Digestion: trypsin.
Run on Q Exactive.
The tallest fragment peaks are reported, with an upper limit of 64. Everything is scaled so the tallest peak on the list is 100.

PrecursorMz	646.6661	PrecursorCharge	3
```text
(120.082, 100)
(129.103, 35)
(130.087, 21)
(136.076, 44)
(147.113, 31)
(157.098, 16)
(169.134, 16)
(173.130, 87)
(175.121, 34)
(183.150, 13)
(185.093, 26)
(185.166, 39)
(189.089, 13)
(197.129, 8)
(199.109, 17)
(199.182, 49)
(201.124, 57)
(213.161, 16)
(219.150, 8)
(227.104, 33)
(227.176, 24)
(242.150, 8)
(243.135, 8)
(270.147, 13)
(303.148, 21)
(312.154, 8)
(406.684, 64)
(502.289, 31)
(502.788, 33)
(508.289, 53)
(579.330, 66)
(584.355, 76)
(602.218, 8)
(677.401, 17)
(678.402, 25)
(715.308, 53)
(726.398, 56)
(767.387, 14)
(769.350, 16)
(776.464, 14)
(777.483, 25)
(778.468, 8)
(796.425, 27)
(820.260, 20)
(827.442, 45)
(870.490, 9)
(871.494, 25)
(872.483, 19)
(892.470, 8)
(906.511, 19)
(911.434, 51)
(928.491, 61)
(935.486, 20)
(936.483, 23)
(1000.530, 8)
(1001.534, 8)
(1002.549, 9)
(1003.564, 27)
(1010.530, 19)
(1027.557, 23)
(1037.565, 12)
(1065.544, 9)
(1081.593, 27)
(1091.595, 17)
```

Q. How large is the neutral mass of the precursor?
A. The neutral mass is 1936.976 Da, from (m/z − 1.00728) × 3.

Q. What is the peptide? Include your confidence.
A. IGHDYEPVVTTFAGLYR (confident)

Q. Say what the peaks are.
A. 120.082 [immonium F]; 136.076 [immonium Y]; 175.121 [y1]; 242.150 [int(AGL)]; 406.684 [b7 2+]; 508.289 [y4]; 579.330 [y5]; 715.308 [b6]; 726.398 [y6]; 827.442 [y7]; 911.434 [b8]; 928.491 [y8]; 1010.530 [y9-NH3]; 1027.557 [y9]

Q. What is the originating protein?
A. Auxin-responsive GH3 family protein (AXX17_At5g12780, A0A178UKT2), residues 464 to 480; the same sequence is also encoded elsewhere (other genes: 4).

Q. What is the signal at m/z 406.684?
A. At m/z 406.684: b7 2+, corresponding to the first 7 residues (IGHDYEP), charge 2+.